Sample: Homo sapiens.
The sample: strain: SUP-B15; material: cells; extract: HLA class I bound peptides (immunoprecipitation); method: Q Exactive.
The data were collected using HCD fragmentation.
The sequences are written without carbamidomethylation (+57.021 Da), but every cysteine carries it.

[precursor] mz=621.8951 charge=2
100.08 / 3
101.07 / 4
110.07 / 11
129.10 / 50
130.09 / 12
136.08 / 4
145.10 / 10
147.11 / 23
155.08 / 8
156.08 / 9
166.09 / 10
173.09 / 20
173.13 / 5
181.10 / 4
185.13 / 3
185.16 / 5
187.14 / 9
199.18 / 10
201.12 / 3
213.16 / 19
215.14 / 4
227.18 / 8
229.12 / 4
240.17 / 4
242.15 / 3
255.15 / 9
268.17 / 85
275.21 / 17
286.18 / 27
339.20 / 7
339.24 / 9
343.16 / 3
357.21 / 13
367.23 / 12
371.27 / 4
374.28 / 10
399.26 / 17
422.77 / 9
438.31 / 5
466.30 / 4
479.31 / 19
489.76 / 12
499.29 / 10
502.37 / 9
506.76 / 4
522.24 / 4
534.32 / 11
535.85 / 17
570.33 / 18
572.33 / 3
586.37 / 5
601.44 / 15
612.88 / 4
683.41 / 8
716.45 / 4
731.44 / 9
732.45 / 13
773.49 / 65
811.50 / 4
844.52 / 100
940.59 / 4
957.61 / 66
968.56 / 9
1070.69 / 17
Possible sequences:
1. ATILAGDVKVKK	99%
Modified residues: none | Chemical formula: C56H103N15O16 | Calculated monoisotopic mass: 1241.7707 Da | Precursor mass error: +4.0 ppm | Neutral mass: 1241.776 Da
What each peak is: y1-H2O+ 129.10; y1-NH3+ 130.09; a2+ 145.10; y1+ 147.11; b2-H2O+ 155.08; b2+ 173.09; LA internal 185.13; TI-CO internal 187.14; IL-CO internal 199.18; TI internal 215.14; IL internal 227.18; LAG internal 242.15; b3-H2O+ 268.17; y2+ 275.21; b3+ 286.18; AGDV internal 343.16; y3+ 374.28; b4+ 399.26; y8++ 422.77; y9++ 479.31; y4+ 502.37; y10++ 535.85; y11++ 586.37; y5+ 601.44; parent-H2O++ 612.88; y6+ 716.45; y7+ 773.49; y8+ 844.52; y9-NH3+ 940.59; y9+ 957.61; b10+ 968.56; y10+ 1070.69